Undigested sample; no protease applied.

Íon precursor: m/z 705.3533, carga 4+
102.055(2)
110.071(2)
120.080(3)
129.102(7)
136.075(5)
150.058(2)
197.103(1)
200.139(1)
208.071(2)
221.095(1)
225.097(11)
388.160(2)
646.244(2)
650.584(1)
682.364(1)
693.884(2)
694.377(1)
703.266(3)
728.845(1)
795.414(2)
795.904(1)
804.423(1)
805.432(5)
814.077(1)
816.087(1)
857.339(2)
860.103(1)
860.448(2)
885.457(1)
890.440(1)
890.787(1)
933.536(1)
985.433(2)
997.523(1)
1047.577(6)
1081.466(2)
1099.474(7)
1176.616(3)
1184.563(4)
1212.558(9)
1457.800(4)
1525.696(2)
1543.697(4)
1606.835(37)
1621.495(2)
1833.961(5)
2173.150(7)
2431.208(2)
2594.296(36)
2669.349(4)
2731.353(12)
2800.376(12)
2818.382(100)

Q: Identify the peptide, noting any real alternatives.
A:
1) SHYEEGPGKNIPFSVENKW(+15.99)RLLAM (fairly confident)
2) SHYEEGPGKNIPFSVENKWRLLAM(+15.99) (doubtful)

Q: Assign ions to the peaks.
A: 102.055 = immonium E; 110.071 = immonium H; 120.080 = immonium F; 136.075 = immonium Y; 150.058 = y1; 197.103 = a2; 221.095 = y2; 225.097 = b2; 388.160 = b3; 646.244 = b5; 703.266 = b6; 728.845 = b13^2; 795.414 = y13-17^2; 805.432 = y6; 857.339 = b8; 933.536 = y7; 985.433 = b9; 1047.577 = y8; 1081.466 = b10-18; 1099.474 = b10; 1176.616 = y9; 1184.563 = a11; 1212.558 = b11; 1525.696 = b14-18; 1606.835 = y13; 1833.961 = y15; 2173.150 = y19; 2594.296 = y22; 2669.349 = b23; 2731.353 = y23; 2818.382 = precursor

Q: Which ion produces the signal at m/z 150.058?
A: m/z 150.058 is identified as y1, representing the last residue (M), charge 1+.

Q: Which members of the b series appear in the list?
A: b2, b3, b5, b6, b8, b9, b10, b11, b13 and b23.

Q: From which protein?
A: Cytochrome c oxidase subunit 7C, mitochondrial (COX7C, P00430), residues 17 to 40; it is shared, with other genes numbering 1.